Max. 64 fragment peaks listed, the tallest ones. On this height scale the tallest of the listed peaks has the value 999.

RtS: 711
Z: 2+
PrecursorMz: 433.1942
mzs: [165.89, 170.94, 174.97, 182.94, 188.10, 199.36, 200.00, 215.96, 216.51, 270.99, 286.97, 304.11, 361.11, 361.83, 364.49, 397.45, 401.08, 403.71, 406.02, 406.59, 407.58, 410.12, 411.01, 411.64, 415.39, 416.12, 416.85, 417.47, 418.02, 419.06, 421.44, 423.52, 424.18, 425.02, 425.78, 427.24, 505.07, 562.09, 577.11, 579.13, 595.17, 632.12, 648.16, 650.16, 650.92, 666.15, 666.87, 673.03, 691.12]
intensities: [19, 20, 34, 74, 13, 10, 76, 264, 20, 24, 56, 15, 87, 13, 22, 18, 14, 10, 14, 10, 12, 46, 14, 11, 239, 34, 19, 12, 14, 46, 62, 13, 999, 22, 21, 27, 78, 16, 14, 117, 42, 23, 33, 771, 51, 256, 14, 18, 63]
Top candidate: unidentified

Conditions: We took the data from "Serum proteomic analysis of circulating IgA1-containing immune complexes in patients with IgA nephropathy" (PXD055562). Sample: Homo sapiens. Digested with trypsin. Source instrument: LTQ Orbitrap Velos. MS2 resolution: low (0.5 m/z tolerance).